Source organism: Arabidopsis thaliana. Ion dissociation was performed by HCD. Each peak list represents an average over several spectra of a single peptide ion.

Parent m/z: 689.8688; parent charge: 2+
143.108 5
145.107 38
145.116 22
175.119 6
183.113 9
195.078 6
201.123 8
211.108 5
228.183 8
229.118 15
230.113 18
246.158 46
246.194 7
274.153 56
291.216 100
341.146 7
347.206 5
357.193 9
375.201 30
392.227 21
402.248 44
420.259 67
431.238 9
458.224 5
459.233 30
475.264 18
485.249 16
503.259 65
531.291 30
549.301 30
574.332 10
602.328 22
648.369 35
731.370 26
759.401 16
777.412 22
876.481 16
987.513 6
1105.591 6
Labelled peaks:
* 291.216 = y_1
* 420.259 = y_2
* 549.301 = y_3
* 648.369 = y_4
* 777.412 = y_5
* 876.481 = y_6
* 1105.591 = y_8
* 274.153 = b_1
* 375.201 = b_2
* 503.259 = b_3
* 602.328 = b_4
* 731.370 = b_5
* 402.248 = y_2-H2O
* 531.291 = y_3-H2O
* 759.401 = y_5-H2O
* 987.513 = y_7-NH3
* 357.193 = b_2-H2O
* 485.249 = b_3-H2O
* 246.158 = a_1
* 347.206 = a_2
* 475.264 = a_3
* 574.332 = a_4
* 201.123 = int VE-CO
* 211.108 = int VE-H2O
* 229.118 = int VE
* 230.113 = int TQ
* 458.224 = int TQVE
* 145.107 = intact tag
Best hit: [iTRAQ4plex]-ETQVEVEEK[iTRAQ4plex] - very strong
Modifications: an iTRAQ 4-plex tag on the N-terminus and an iTRAQ 4-plex tag on K9; Theoretical neutral mass: 1377.7231 Da